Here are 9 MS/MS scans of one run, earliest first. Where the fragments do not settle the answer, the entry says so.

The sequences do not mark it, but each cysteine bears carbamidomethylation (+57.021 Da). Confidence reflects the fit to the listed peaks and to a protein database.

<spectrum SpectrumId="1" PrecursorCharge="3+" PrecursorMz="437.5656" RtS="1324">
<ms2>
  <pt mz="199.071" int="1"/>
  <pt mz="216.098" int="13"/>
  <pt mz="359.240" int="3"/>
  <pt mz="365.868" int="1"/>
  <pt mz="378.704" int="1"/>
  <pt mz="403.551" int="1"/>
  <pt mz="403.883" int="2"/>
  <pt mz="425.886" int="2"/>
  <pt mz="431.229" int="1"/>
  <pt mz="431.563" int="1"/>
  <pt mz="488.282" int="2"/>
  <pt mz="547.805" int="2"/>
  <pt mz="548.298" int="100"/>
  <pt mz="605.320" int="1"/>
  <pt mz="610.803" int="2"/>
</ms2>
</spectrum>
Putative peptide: TNPRPAN[Deamidated]AEAIR [moderate]
Peak annotations:
y3+: 359.240
y4+: 488.282
y10++: 548.298
y10+++: 365.868
y11++: 605.320
y11+++: 403.883
b2+: 216.098
b2-NH3+: 199.071
p-H2O+++: 431.563

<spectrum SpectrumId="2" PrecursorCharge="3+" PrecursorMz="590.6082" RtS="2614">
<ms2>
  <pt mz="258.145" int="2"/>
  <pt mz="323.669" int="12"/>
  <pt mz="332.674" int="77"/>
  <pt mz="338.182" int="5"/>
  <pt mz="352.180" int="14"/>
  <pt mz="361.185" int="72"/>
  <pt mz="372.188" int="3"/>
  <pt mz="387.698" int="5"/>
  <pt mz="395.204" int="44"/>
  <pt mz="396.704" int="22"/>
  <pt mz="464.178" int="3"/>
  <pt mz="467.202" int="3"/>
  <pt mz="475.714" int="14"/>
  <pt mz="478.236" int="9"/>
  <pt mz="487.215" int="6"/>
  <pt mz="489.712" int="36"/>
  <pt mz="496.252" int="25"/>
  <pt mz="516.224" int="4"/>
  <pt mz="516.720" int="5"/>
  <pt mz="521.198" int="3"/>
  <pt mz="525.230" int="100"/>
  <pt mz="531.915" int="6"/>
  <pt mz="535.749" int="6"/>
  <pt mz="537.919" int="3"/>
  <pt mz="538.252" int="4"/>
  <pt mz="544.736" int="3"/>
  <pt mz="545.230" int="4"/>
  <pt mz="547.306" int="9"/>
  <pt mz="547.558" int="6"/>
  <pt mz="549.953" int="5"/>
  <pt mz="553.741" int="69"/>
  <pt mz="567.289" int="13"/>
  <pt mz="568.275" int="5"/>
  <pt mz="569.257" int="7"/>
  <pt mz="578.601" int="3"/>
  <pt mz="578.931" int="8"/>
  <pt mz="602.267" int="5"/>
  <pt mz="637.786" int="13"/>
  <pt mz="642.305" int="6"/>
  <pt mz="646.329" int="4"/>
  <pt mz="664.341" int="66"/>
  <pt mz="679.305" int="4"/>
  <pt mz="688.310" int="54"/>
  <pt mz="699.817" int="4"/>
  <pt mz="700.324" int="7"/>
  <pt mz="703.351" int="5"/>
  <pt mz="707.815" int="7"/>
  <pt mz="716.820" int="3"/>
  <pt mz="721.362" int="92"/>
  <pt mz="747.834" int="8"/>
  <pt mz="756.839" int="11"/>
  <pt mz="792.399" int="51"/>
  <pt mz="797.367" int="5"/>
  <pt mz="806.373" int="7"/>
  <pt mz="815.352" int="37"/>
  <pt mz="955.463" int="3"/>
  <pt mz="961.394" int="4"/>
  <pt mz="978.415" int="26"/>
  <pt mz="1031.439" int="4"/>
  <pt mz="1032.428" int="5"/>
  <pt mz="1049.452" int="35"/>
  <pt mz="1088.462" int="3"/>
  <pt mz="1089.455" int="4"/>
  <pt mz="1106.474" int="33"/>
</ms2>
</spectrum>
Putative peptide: SAVNDVNDYAGPATGYR [very strong]
Molecular formula: C75H112N22O28
Precursor error: +0.6 ppm
Bond coverage: 13 of 16
Order not fixed by the main ion series: S1-A2, V6-N7, Y16-R17
Peak annotations:
y2+: 338.182
y3+: 395.204
y4+: 496.252
y5+: 567.289
y6+: 664.341
y6++: 332.674
y7+: 721.362
y7++: 361.185
y8+: 792.399
y8++: 396.704
y9+: 955.463
y9++: 478.236
y10++: 535.749
y12++: 642.305
y13++: 699.817
y14++: 756.839
y15++: 806.373
y15+++: 537.919
b3+: 258.145
b4+: 372.188
b5+: 487.215
b7+: 700.324
b8+: 815.352
b9+: 978.415
b10+: 1049.452
b11+: 1106.474
y6-H2O+: 646.329
y6-H2O++: 323.669
y7-H2O+: 703.351
y7-H2O++: 352.180
y8-H2O++: 387.698
y14-H2O++: 747.834
y15-H2O++: 797.367
b6-H2O+: 568.275
b6-NH3+: 569.257
b9-NH3+: 961.394
b10-H2O+: 1031.439
b10-NH3+: 1032.428
b11-H2O+: 1088.462
b11-NH3+: 1089.455
NDYA internal: 464.178
y15+++ isotope: 538.252

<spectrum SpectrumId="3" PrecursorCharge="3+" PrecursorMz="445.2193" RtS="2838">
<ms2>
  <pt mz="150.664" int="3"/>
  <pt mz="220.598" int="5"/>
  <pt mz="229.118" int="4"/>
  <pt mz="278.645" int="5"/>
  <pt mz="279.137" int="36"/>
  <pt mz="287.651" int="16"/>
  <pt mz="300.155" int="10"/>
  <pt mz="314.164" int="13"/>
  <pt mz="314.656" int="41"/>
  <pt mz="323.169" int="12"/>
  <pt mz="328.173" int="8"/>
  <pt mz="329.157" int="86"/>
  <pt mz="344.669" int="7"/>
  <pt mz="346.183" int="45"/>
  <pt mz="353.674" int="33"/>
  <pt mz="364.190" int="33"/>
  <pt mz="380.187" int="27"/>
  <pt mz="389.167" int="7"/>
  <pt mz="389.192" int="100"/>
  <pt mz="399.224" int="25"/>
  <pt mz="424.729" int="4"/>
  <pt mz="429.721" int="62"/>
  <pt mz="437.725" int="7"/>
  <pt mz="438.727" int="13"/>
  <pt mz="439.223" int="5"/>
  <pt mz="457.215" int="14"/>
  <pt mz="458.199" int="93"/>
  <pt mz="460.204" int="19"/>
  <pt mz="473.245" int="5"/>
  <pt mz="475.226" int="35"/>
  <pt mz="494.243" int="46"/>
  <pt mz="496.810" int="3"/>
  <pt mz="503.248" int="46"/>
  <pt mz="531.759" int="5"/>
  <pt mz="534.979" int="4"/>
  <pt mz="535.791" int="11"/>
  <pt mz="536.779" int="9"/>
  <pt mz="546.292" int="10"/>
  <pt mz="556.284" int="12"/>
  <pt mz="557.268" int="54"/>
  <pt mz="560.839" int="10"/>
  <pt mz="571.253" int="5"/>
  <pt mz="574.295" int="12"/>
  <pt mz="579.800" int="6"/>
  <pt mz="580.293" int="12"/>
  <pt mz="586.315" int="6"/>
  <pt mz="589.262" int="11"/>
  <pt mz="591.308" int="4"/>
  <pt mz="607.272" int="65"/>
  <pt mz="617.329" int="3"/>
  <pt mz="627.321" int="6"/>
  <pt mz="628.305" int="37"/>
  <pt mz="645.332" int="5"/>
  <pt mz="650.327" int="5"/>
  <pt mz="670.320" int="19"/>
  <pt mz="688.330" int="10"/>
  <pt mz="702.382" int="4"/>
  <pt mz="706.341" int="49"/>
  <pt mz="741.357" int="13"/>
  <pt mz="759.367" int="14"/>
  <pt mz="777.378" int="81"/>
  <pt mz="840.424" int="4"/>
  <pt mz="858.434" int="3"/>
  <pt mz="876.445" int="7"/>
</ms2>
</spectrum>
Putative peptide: unidentified

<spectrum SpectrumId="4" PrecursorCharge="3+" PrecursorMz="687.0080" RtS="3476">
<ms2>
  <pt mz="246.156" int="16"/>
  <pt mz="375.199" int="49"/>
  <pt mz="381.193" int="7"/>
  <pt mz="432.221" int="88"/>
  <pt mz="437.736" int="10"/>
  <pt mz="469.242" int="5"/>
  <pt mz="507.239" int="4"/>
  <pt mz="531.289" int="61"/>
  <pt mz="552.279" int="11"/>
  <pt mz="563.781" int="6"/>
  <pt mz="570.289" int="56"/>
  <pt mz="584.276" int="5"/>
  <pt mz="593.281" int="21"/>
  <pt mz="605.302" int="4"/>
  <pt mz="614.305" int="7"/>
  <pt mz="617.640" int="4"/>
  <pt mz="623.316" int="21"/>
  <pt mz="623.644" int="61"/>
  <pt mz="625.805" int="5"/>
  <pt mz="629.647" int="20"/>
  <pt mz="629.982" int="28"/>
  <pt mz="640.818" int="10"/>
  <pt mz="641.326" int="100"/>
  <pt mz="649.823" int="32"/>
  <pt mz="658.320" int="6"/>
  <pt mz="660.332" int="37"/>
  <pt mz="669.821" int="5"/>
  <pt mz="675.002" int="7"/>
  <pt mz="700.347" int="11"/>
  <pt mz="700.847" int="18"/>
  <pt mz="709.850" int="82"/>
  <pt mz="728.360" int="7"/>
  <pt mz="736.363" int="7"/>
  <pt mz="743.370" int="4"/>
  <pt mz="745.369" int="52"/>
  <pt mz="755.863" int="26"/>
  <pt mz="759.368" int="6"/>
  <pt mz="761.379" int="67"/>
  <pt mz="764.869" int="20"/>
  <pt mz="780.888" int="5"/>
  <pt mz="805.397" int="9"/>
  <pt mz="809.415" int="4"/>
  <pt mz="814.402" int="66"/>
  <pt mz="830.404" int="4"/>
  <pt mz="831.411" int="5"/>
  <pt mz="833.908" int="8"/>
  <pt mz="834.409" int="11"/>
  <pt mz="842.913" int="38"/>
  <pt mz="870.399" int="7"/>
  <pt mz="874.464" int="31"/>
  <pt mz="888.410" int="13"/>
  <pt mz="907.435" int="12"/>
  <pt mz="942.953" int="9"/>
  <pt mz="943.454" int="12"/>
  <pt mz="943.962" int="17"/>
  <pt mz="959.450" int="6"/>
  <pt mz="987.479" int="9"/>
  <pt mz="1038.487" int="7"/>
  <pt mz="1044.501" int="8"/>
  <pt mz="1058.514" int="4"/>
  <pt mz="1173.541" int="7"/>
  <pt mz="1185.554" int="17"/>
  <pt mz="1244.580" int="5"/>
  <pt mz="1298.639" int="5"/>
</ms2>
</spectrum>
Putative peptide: TAPQTAAPAGDGFLTEVGEAR [very strong]
Molecular formula: C88H139N25O32
Precursor error: +0.2 ppm
Bond coverage: 14 of 20
Order not fixed by the main ion series: T1-A2, P3-Q4, P8-A9, G10-G12, A20-R21
Peak annotations:
y2+: 246.156
y3+: 375.199
y4+: 432.221
y5+: 531.289
y6+: 660.332
y7+: 761.379
y7++: 381.193
y8+: 874.464
y8++: 437.736
y12++: 625.805
y14++: 709.850
y15++: 745.369
y16++: 780.888
y17++: 831.411
y19++: 943.962
y19+++: 629.647
b6+: 570.289
b7+: 641.326
b9+: 809.415
b12+: 1038.487
b13+: 1185.554
b14+: 1298.639
y7-H2O+: 743.370
y14-H2O++: 700.847
y15-H2O++: 736.363
b6-H2O+: 552.279
b7-H2O+: 623.316
PQTAA internal: 469.242
y19+++ isotope: 629.982

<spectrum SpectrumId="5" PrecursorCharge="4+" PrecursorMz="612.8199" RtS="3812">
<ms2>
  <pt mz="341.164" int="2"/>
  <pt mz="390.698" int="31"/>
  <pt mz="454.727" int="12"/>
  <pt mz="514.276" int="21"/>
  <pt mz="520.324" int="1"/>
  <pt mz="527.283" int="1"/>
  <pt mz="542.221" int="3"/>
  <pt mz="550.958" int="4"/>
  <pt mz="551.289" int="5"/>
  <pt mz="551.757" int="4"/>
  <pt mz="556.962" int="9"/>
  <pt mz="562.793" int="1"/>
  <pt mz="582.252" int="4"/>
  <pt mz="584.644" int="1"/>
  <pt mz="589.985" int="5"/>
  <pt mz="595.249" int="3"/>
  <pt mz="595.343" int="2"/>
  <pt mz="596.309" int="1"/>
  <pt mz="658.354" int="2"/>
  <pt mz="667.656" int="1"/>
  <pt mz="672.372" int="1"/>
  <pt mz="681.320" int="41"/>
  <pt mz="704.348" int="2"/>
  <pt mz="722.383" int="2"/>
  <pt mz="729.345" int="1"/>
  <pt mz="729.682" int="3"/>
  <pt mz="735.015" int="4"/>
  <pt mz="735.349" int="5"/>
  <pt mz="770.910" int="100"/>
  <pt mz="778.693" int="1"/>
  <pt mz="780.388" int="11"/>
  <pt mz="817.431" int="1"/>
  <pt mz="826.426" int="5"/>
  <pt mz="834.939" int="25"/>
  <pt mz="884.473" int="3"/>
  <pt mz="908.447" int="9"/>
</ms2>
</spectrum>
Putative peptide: HELSDVVQPGAALYGLESHLQGK [strong]
Molecular formula: C108H170N30O35
Precursor error: +2.5 ppm
Bond coverage: 6 of 22
Order not fixed by the main ion series: H1-D5, G10-A11, A12-K23
Peak annotations:
y12++: 658.354
y14++: 722.383
y15++: 770.910
y15+++: 514.276
y16++: 834.939
y16+++: 556.962
y17++: 884.473
y17+++: 589.985
b5+: 582.252
b6+: 681.320
b6++: 341.164
b7+: 780.388
b7++: 390.698
b8+: 908.447
b8++: 454.727
y16-NH3++: 826.426

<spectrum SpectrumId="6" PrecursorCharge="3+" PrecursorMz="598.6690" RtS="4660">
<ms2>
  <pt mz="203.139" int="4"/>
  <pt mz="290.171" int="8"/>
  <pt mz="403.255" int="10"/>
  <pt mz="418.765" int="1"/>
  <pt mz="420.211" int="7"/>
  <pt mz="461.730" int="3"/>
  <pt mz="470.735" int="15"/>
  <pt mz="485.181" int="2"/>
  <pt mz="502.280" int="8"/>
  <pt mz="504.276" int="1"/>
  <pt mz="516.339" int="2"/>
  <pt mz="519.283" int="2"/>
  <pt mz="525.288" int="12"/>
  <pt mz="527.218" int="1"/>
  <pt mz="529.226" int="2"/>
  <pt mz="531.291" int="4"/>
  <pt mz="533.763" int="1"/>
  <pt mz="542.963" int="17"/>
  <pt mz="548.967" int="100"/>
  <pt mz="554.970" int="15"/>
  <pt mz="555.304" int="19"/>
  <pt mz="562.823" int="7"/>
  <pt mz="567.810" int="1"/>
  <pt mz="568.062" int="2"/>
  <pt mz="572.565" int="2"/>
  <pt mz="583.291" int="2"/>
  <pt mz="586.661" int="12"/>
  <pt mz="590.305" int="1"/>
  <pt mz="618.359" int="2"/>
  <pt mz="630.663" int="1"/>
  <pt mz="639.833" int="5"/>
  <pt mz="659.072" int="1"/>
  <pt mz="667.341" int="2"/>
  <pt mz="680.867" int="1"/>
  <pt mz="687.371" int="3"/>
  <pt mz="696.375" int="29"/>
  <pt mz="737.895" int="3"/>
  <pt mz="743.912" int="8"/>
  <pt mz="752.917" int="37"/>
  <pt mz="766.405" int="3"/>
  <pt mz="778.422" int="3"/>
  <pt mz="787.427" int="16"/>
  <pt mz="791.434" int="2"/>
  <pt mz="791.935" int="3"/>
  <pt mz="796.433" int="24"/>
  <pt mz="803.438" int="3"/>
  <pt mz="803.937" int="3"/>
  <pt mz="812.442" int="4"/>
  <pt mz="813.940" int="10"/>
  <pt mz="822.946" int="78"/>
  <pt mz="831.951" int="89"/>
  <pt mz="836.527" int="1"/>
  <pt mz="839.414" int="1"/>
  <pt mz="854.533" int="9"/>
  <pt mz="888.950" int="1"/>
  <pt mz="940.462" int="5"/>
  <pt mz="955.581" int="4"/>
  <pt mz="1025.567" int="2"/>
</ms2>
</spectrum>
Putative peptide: AVNFHQAATPQLLLSAL [very strong]
Molecular formula: C82H132N22O23
Precursor error: +0.9 ppm
Bond coverage: 9 of 16
Order not fixed by the main ion series: A1-V2, N3-A8, P10-Q11
Peak annotations:
y2+: 203.139
y3+: 290.171
y4+: 403.255
y5+: 516.339
y8+: 854.533
y9+: 955.581
y15++: 812.442
b8+: 839.414
b8++: 420.211
b9+: 940.462
b9++: 470.735
b11++: 583.291
b12++: 639.833
b13++: 696.375
b14++: 752.917
b15++: 796.433
b16++: 831.951
y8-H2O+: 836.527
y15-H2O++: 803.438
y15-NH3++: 803.937
b9-H2O++: 461.730
b13-H2O++: 687.371
b14-H2O++: 743.912
b15-H2O++: 787.427
b16-H2O++: 822.946

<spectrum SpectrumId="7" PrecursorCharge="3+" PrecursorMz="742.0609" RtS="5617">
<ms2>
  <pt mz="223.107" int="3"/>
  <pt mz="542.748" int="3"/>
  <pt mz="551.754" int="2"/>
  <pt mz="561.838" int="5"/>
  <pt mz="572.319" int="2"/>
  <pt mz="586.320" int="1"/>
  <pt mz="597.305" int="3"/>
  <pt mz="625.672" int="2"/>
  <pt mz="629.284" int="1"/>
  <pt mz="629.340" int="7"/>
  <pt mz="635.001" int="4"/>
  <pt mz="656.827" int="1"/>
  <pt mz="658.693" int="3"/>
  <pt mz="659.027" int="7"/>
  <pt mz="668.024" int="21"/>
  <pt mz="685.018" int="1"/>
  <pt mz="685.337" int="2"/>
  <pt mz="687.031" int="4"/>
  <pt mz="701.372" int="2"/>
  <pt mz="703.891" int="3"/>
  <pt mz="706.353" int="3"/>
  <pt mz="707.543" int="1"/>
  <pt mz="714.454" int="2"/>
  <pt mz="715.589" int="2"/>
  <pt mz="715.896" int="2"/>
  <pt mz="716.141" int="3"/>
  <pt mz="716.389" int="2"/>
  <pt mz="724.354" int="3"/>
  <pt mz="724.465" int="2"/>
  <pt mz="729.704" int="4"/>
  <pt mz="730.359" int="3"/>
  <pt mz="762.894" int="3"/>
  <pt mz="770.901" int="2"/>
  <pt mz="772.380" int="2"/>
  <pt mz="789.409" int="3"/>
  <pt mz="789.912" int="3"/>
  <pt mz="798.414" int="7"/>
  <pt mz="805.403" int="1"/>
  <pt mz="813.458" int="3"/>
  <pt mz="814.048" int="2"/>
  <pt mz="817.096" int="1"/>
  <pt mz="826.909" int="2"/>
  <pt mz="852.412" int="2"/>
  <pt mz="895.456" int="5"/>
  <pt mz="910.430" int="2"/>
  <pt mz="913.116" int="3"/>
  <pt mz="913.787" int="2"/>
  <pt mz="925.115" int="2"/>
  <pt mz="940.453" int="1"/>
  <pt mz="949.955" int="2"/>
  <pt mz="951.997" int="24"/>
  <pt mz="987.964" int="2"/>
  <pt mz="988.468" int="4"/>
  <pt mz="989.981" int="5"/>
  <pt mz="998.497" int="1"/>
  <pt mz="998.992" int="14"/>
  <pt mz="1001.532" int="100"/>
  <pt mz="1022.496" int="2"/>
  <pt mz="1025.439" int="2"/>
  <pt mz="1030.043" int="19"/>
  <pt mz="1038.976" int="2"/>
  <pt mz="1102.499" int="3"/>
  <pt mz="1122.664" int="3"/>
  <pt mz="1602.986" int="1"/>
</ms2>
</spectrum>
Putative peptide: CHAGLTDFSIPLVIAGHLVGF [very strong]
Molecular formula: C103H158N26O27S
Precursor error: +4.4 ppm
Bond coverage: 10 of 20
Order not fixed by the main ion series: C1-I10, P11-L12
Peak annotations:
y2+: 223.107
y5+: 572.319
y6+: 629.340
y8+: 813.458
y11+: 1122.664
y11++: 561.838
b10+: 1102.499
b10++: 551.754
b12++: 656.827
b13++: 706.353
b14++: 762.894
b15++: 798.414
b17++: 895.456
b18++: 951.997
b19++: 1001.532
b20++: 1030.043
b10-H2O++: 542.748
b15-H2O++: 789.409
b15-H2O++ isotope: 789.912

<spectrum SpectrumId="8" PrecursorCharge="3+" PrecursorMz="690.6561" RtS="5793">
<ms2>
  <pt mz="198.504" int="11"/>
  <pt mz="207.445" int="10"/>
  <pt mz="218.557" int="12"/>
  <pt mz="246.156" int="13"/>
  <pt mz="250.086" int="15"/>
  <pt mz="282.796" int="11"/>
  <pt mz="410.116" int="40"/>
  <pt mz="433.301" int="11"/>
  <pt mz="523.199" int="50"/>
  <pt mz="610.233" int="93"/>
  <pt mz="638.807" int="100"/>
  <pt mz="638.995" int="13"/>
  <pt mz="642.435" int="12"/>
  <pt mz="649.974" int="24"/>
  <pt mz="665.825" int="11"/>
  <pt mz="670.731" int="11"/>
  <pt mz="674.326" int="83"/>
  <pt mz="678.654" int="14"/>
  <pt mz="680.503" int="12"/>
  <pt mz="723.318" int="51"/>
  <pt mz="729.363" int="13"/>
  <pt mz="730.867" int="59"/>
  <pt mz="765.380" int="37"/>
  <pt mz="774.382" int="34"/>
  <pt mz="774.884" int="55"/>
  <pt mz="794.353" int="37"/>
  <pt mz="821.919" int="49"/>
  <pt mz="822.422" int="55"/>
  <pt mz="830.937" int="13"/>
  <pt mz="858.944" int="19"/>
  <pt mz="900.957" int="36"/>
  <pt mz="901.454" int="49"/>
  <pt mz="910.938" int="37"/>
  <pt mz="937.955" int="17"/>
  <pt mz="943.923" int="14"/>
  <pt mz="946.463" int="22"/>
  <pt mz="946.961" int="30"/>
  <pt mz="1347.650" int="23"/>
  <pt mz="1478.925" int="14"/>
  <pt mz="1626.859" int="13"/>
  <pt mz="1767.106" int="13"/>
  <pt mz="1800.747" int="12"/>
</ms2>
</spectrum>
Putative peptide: VEAYGTLDELNAALSLCAC [strong]
Molecular formula: C87H140N22O32S2
Precursor error: +0.9 ppm
Bond coverage: 6 of 18
Order not fixed by the main ion series: V1-A12, A18-C19
Peak annotations:
y2+: 250.086
y3+: 410.116
y4+: 523.199
y5+: 610.233
y6+: 723.318
y7+: 794.353
b13+: 1347.650

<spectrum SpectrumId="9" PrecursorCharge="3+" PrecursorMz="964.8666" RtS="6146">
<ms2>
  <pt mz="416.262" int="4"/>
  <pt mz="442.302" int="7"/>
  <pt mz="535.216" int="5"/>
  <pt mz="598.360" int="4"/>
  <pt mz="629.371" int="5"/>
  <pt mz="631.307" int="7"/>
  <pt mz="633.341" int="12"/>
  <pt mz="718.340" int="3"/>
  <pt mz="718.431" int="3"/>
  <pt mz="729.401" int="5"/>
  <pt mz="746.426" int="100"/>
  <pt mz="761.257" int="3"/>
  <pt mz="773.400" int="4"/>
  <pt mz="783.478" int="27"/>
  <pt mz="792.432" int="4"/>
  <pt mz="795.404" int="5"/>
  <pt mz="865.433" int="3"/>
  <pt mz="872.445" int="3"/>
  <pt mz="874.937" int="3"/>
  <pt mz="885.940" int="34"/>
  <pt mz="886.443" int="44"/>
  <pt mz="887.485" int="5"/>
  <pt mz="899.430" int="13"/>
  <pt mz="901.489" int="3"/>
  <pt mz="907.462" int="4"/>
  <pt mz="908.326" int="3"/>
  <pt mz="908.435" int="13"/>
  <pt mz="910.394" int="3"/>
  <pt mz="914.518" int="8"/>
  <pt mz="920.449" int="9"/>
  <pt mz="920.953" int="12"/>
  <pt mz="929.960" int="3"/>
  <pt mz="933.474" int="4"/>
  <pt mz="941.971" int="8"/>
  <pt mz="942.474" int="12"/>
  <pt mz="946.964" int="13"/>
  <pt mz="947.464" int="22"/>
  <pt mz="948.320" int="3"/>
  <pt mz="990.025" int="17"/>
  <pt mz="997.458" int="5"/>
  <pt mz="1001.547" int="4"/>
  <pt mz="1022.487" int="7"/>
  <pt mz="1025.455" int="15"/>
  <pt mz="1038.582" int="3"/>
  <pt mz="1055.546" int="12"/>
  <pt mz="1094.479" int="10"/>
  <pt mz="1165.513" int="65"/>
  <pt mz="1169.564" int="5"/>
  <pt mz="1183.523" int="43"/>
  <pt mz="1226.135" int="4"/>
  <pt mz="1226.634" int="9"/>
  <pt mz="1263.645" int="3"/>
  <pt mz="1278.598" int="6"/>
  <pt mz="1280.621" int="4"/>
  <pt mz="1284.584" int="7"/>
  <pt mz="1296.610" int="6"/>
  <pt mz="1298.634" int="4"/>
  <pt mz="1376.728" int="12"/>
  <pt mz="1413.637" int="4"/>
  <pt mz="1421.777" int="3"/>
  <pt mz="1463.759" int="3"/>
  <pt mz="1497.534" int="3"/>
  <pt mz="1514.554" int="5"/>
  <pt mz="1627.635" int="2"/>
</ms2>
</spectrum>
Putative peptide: LLIALVNADDPWVTSEQLMPMLPVVK [weak]
Peak annotations:
y4+: 442.302
y7+: 783.478
y8+: 914.518
b10+: 1038.582

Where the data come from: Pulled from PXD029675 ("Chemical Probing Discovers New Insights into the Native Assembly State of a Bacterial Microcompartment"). The sample comes from Salmonella enterica subsp. enterica serovar Typhimurium str. LT2. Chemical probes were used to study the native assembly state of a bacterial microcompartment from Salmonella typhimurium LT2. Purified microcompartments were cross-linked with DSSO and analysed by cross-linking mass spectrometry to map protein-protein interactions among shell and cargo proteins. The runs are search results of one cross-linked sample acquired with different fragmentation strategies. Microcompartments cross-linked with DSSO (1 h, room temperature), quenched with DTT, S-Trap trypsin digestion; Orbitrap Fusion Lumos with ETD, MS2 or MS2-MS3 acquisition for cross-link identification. The sample: strain: LT2; treatment: DSSO cross-linker. Enzymatic digestion was performed using trypsin. Instrument = Orbitrap Fusion Lumos; fragmentation = CID.